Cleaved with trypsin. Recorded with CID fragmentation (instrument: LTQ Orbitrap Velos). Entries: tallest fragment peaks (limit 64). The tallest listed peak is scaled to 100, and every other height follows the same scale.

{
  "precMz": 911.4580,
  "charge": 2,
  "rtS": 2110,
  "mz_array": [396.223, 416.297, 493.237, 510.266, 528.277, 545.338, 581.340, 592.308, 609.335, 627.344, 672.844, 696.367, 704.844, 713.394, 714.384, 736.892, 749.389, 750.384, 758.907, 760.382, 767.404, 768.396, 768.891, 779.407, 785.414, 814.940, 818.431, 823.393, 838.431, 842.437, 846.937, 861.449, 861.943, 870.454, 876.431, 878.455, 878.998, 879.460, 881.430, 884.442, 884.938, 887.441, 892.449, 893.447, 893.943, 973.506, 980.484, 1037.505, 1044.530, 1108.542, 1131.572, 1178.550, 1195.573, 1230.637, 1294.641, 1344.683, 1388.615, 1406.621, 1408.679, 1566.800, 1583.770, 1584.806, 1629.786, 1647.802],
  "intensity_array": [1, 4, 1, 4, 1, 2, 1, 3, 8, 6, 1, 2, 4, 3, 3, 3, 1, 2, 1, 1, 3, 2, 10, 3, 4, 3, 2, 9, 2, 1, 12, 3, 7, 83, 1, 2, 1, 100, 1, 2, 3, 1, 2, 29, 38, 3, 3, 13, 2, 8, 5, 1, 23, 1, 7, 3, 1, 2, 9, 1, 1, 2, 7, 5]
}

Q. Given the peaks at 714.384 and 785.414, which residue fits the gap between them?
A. The distance between the peaks is 71.030, which fits the residue mass of alanine (A), 71.037.

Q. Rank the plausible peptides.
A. {"EGVKNVSAGSNSM[Oxidation]ELKR": "confident"}

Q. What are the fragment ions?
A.
879.460 precursor-CH4SO^2
893.447 y_7
1195.573 y_11
1037.505 y_9
846.937 y_16^2
768.891 y_14^2
1408.679 y_13
1108.542 y_10
609.335 b_6-H2O
1629.786 b_16-H2O
1294.641 y_12
627.344 b_6
1647.802 b_16
1131.572 y_11-CH4SO
704.844 y_13^2
510.266 b_5-H2O
416.297 y_3
785.414 b_8
980.484 y_8
779.407 y_6
767.404 b_8-H2O
814.940 y_16-CH4SO^2
714.384 b_7
736.892 y_14-CH4SO^2
973.506 y_9-CH4SO
1344.683 y_13-CH4SO
818.431 y_15^2
545.338 y_4
696.367 b_7-H2O
1406.621 b_14
768.396 b_8-NH3
838.431 y_16-NH3^2
1230.637 y_12-CH4SO
842.437 b_9
528.277 b_5
396.223 b_4-H2O
672.844 y_13-CH4SO^2
876.431 y_7-NH3
760.382 y_14-NH3^2
1388.615 b_14-H2O
1178.550 y_11-NH3

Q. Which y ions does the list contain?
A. y3, y4, y6, y7, y8, y9, y10, y11, y12, y13, y14, y15 and y16.